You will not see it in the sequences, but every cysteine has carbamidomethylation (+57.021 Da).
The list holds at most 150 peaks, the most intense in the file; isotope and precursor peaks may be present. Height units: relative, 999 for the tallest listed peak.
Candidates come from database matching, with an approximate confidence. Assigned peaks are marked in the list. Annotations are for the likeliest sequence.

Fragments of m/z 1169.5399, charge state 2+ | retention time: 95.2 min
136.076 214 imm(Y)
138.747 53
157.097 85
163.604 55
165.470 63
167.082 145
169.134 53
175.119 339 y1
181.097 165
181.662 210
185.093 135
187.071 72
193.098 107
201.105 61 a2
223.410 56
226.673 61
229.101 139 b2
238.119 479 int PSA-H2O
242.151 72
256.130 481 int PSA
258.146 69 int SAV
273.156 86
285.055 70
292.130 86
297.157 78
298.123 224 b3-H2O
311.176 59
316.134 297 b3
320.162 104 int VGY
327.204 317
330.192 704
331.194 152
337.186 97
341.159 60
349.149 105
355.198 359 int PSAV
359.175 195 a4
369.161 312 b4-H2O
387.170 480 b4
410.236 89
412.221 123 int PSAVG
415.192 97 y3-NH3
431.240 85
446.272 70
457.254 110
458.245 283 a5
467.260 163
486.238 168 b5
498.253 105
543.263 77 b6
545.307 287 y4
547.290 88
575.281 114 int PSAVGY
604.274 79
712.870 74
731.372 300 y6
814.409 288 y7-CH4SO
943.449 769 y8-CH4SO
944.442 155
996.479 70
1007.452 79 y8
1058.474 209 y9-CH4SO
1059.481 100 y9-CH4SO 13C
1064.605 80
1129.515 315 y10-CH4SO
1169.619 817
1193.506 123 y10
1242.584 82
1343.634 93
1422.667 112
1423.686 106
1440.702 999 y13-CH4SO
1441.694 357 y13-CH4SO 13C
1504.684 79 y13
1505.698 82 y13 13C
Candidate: MPSAVGYQPTLADEM[+15.9949]GELQER
How sure: 99%
Chemical formula: C98H156N26O36S2
Precursor mass error: +1.5 ppm
Bonds covered: 11 of 20
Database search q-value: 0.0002

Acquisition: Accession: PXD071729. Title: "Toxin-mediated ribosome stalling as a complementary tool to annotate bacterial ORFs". The sample analysed here came from Mycobacterium tuberculosis H37Rv. The protease here was trypsin. Spectrometer: Orbitrap Eclipse.